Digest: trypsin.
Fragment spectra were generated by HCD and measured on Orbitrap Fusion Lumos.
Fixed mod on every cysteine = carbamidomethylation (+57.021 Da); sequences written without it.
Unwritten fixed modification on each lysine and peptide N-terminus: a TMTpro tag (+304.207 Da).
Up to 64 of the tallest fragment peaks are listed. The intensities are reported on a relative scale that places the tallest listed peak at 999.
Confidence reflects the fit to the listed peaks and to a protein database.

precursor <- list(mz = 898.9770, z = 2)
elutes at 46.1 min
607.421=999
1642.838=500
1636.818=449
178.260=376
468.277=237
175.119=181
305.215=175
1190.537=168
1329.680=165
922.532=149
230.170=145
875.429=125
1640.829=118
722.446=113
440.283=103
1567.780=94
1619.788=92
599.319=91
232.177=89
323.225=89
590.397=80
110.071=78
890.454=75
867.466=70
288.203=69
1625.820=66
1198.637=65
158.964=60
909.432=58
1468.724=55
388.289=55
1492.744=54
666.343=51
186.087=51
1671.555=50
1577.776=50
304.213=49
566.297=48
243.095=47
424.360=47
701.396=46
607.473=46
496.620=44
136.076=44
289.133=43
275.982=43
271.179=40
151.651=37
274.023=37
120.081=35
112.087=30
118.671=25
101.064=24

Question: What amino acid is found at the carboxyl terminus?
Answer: R, that is, arginine.

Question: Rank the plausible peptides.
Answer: YMFEAEDKR 99%

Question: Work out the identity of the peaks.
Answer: 175.119 -> y1+, 607.421 -> y2+, 722.446 -> y3+, 922.532 -> y5+, 1198.637 -> y7+, 1329.680 -> y8+, 468.277 -> b1+, 599.319 -> b2+, 875.429 -> b4+, 1190.537 -> b7+, 590.397 -> y2-NH3+, 440.283 -> a1+, 112.087 -> imm(R-NH3), 120.081 -> imm(F), 136.076 -> imm(Y), 305.215 -> cleaved tag

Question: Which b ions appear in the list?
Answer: b1, b2, b4 and b7.